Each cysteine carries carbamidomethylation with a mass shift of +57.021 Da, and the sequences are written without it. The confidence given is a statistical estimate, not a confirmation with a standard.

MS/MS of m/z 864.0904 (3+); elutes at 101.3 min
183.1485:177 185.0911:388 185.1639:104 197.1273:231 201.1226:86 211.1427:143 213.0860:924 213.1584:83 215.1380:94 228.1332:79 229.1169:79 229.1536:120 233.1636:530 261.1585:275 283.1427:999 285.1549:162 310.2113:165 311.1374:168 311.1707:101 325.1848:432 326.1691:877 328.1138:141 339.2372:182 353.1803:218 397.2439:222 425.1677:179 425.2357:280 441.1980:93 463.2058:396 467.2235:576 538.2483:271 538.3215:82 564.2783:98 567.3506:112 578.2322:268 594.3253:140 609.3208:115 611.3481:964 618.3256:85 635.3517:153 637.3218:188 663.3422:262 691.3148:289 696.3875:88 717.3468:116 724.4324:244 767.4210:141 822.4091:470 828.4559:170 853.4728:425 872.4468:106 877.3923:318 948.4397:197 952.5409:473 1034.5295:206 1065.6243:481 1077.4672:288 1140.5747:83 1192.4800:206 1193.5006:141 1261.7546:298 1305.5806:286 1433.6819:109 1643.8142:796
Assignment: YFPDPDLVPLKLDEAWIDQCR
Estimated confidence: 0.99
Precursor error: -3.1 ppm
Share of listed intensity explained: 43%
Species: Nitrospira moscoviensis
Observed mass: 2589.249 Da
Order not fixed by the main ion series: Y1-F2, P3-D4, P5-V8, P9-L10, L12-D13, Q19-R21
Fragment ions: 283.1427 (a2), 310.2113 (int. LVP), 311.1374 (b2), 326.1691 (int. PDL), 328.1138 (int. DPD), 339.2372 (int. PLK), 425.1677 (int. PDPD), 425.2357 (int. PDLV), 441.1980 (int. DPDL), 463.2058 (y3), 538.2483 (int. PDPDL), 567.3506 (int. PLKLD), 578.2322 (y4), 691.3148 (y5), 696.3875 (int. PLKLDE), 717.3468 (y11²⁺), 822.4091 (y13²⁺), 877.3923 (y6), 948.4397 (y7), 1034.5295 (y17²⁺), 1077.4672 (y8), 1140.5747 (y19²⁺), 1305.5806 (y10), 1433.6819 (y11), 1643.8142 (y13)

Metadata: Organism of origin: Nitrospira moscoviensis. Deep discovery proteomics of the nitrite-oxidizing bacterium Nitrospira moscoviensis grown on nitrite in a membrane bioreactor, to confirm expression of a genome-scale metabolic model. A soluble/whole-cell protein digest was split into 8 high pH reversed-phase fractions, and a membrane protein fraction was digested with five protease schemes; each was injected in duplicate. Sample details: run type: fraction series; strain: M-1; genome: NZ_CP011801.1; material: cells; medium: NOB mineral salts medium with nitrite; setting: membrane bioreactor, steady state; extract: soluble protein fraction, high pH reversed-phase fractionated; fraction: high pH fraction 6. Peptides were generated by digestion with trypsin. Instrument used: Q Exactive.